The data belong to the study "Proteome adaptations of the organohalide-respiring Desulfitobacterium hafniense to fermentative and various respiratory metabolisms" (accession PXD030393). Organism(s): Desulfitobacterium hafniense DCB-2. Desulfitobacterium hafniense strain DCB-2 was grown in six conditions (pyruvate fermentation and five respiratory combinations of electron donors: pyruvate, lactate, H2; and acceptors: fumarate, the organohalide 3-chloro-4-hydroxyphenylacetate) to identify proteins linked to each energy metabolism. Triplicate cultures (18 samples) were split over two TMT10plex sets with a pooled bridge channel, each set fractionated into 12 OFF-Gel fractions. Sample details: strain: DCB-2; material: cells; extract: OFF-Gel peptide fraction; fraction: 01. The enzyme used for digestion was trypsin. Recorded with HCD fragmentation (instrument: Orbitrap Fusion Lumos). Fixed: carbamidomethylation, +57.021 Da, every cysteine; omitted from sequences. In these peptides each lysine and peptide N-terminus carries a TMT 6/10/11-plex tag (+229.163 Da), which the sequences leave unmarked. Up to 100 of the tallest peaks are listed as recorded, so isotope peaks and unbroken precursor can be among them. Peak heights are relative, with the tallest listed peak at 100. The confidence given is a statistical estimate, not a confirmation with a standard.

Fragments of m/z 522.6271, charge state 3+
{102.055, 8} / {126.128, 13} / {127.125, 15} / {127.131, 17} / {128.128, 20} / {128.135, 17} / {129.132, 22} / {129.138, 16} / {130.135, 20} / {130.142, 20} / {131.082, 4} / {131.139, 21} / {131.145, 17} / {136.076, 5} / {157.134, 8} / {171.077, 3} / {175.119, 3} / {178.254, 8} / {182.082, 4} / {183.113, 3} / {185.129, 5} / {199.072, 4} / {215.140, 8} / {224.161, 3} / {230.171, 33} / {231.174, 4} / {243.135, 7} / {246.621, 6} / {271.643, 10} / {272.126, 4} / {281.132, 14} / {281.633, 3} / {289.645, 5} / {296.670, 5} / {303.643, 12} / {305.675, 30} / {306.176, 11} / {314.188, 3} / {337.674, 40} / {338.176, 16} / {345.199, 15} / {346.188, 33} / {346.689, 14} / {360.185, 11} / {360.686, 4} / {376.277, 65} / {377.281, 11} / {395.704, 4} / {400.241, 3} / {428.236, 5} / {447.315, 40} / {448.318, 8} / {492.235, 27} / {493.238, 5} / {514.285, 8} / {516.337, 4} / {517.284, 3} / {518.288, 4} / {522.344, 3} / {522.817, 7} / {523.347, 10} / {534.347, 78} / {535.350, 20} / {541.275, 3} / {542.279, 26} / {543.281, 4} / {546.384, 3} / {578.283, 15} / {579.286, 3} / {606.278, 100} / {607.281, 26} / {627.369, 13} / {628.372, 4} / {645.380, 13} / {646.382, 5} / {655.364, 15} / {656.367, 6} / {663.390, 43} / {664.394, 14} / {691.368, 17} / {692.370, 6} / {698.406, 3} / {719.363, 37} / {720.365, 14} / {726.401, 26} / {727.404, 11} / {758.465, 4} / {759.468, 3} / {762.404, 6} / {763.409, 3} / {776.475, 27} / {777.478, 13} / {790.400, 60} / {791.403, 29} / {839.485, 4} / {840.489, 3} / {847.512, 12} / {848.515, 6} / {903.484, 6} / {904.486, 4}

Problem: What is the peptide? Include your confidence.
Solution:
1) DM[+15.9949]NIALESAK (confidence 0.99)

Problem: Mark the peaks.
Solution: 376.277 -> y(1), 447.315 -> y(2), 224.161 -> y(2)^2+, 534.347 -> y(3), 663.390 -> y(4), 776.475 -> y(5), 847.512 -> y(6), 345.199 -> b(1), 492.235 -> b(2), 606.278 -> b(3), 719.363 -> b(4), 790.400 -> b(5), 903.484 -> b(6), 516.337 -> y(3)-H2O, 645.380 -> y(4)-H2O, 758.465 -> y(5)-H2O, 428.236 -> b(2)-CH4SO, 542.279 -> b(3)-CH4SO, 655.364 -> b(4)-CH4SO, 726.401 -> b(5)-CH4SO, 839.485 -> b(6)-CH4SO, 578.283 -> a(3), 691.368 -> a(4), 762.404 -> a(5), 157.134 -> internal IA-CO, 185.129 -> internal IA, 215.140 -> internal LE-CO, 243.135 -> internal LE, 102.055 -> Imm-E, 230.171 -> tag ion, 126.128 -> reporter, 127.125 -> reporter, 127.131 -> reporter, 128.128 -> reporter, 128.135 -> reporter, 129.132 -> reporter, 129.138 -> reporter, 130.135 -> reporter, 130.142 -> reporter, 131.139 -> reporter, 131.145 -> reporter, 231.174 -> tag ion M+1, 377.281 -> y(1) M+1, 448.318 -> y(2) M+1, 493.238 -> b(2) M+1, 535.350 -> y(3) M+1, 543.281 -> b(3)-CH4SO M+1, 579.286 -> a(3) M+1, 607.281 -> b(3) M+1, 646.382 -> y(4)-H2O M+1, 656.367 -> b(4)-CH4SO M+1, 664.394 -> y(4) M+1, 692.370 -> a(4) M+1, 720.365 -> b(4) M+1, 727.404 -> b(5)-CH4SO M+1, 759.468 -> y(5)-H2O M+1, 763.409 -> a(5) M+1, 777.478 -> y(5) M+1, 791.403 -> b(5) M+1, 840.489 -> b(6)-CH4SO M+1, 848.515 -> y(6) M+1, 904.486 -> b(6) M+1

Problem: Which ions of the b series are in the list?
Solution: b1, b2, b3, b4, b5 and b6.

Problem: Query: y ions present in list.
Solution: y1, y2, y3, y4, y5 and y6.

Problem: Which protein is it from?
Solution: 6-phosphogluconate dehydrogenase NAD-binding (Dhaf_1318, B8G256), residues 244 to 253.